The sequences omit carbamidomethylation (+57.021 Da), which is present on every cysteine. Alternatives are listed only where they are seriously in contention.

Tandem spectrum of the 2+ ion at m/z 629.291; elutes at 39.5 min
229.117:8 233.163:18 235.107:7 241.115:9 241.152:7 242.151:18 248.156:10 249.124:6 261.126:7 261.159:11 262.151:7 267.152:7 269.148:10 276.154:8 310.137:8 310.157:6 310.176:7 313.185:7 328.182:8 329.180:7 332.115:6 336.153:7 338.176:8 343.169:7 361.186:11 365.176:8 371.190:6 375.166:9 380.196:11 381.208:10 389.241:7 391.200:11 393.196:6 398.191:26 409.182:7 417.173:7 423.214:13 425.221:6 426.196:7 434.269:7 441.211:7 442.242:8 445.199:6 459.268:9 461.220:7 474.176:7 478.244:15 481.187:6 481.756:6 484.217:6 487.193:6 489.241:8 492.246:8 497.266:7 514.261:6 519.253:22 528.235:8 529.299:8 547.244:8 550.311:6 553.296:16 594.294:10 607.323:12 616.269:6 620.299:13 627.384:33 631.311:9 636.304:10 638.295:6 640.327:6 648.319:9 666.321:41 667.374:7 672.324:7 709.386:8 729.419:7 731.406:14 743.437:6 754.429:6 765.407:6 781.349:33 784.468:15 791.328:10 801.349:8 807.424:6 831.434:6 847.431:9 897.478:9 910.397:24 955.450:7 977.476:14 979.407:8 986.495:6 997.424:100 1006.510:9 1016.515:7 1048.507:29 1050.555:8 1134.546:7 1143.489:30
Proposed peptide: IFSEDFGTEGR
Probability: 99%
Modifications: none
Chemical formula: C55H80N14O20
Theoretical neutral mass: 1256.5673 Da
Share of listed intensity explained: 25%
Bonds covered: 6 of 10
Precursor neutral mass: 1256.567 Da
Stretches of unproven order: I1-F2, G7-T8, E9-R11
What each peak is: {"y3": 361.186, "y5": 519.253, "y6": 666.321, "y7": 781.349, "y8": 910.397, "y9": 997.424, "b2": 261.159, "y3-H2O": 343.169, "y9-H2O": 979.407, "a2": 233.163}

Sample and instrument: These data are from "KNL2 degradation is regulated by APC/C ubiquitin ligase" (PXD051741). Sampled organism(s): Arabidopsis thaliana. Digestion protease: trypsin. Spectrometer: maXis.